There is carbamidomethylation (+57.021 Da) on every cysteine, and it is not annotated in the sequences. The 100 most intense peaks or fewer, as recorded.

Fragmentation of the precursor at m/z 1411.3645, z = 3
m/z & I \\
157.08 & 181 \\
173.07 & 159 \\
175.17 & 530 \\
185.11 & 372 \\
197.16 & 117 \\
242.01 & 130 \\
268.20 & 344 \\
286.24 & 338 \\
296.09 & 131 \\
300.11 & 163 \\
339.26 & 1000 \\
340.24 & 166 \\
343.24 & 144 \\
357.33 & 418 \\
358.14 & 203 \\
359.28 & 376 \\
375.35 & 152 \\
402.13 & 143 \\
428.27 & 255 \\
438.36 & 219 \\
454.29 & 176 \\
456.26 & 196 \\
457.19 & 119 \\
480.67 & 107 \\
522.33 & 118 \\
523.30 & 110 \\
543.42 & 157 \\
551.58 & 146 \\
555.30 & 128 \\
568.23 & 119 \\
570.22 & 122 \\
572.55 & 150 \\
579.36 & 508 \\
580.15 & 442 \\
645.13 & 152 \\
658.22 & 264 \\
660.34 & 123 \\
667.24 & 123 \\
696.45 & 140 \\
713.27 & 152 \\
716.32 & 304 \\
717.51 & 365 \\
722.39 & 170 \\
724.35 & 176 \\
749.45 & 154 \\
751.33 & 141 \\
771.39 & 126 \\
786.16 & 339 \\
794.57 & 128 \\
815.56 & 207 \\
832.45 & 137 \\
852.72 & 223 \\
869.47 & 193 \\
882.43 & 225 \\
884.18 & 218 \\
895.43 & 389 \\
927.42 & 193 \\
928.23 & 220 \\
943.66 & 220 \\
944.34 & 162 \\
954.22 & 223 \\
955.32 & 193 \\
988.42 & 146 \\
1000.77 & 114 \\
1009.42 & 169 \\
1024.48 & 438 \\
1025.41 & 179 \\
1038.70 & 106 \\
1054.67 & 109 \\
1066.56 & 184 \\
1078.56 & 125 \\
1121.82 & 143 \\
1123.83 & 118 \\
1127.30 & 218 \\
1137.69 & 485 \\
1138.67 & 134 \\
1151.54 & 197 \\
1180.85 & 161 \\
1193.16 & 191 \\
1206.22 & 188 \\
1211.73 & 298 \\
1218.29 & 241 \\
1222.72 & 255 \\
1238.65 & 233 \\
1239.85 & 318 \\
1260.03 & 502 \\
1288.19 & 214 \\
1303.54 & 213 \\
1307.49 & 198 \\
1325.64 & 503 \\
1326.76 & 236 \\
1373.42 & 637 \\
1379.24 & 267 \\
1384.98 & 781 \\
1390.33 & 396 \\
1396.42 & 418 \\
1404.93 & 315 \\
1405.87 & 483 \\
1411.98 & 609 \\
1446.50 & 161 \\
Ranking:
1) ALTAVSDQTHITSVPSIEQGNNDSHAIGLGQM(ox)NLHGYLAR	0.99
Modified residues: oxidation on M32
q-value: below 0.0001
Protein's organism: Mycolicibacterium smegmatis
Order not fixed by the main ion series: A1-L2, Q8-H10, P15-S24, A26-M32, N33-L34, L38-A39
What each peak is: 339.26 b4-H2O | 175.17 y1 | 579.36 y5 | 1325.64 b13 | 1260.03 y35^3 | 1137.69 b11 | 1024.48 b10 | 357.33 b4 | 359.28 y3 | 185.11 b2 | 268.20 b3-H2O | 286.24 b3 | 1404.93 y26^2 | 716.32 y6 | 658.22 b7 | 1326.76 b13+i | 1238.65 b12 | 943.66 y8 | 438.36 b5-H2O | 884.18 y16^2 | 815.56 y15^2 | 456.26 b5 | 157.08 a2 or y1-H2O | 1025.41 b10+i | 543.42 b6 | 1138.67 b11+i | 522.33 y4 | 1123.83 b22-H2O^2

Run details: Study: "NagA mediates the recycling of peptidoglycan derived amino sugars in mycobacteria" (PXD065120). Origin (species): Mycolicibacterium smegmatis. Sample details: material: whole cells; medium: Middlebrook 7H9; time: mid-exponential phase (OD600 0.8); genotype: nagA deletion mutant. Protease used: trypsin. The spectra were recorded on Orbitrap Fusion. Expect fragment mass errors of up to 0.5 m/z.